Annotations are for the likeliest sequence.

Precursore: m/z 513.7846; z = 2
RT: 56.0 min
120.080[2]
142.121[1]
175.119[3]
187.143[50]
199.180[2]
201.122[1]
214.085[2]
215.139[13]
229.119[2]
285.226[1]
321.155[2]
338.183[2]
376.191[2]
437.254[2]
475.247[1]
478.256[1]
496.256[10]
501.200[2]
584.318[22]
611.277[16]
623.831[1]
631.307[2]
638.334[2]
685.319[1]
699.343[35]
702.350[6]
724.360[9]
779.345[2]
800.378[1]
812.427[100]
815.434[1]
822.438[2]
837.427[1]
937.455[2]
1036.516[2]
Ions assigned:
ion	m/z
y6	812.427
a2	187.143
y5	699.343
y4	584.318
b2	215.139
y1	175.119
y2	338.183
y3	437.254
y2-NH3	321.155
imm F	120.080
int(ID)	229.119
int(ID-CO)	201.122
Putative IDs:
1. TIIDFVYR, probability 99%
Mods: none
Molecular formula: C49H75N11O13
Mass error: +0.1 ppm
Intensity explained: 77%
Cleavages seen: 6 of 7
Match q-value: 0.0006
From protein: Pipsqueak, isoform O (psq, A0A6M3Q7H0)
Residues: 87-94
Species: Drosophila melanogaster
Neutral mass: 1025.555 Da

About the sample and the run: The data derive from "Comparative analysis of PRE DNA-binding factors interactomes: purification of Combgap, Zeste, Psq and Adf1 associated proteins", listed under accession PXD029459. Species sampled: Drosophila melanogaster. Affinity purification coupled to mass spectrometry was used to identify proteins associated with four Polycomb Response Element DNA-binding factors (Combgap, Psq, Zeste and Adf1) in Drosophila. Nuclear extracts from S2 cells were immunoprecipitated with polyclonal antibodies against each factor or with non-immune rabbit IgG as a control, each in triplicate. S2 nuclear extract immunoprecipitated with antibody-coupled protein A Sepharose, SDS elution, TCA precipitation, SDC reduction/alkylation, trypsin digestion, SDB-RPS StageTip cleanup; nanoLC C18 reverse phase, Orbitrap Fusion Lumos, DDA with HCD. Recorded for this sample: strain: S2 cells; material: nuclear extract; extract: immunoprecipitation eluate. The digesting enzyme was trypsin. The spectra were recorded on Orbitrap Fusion Lumos.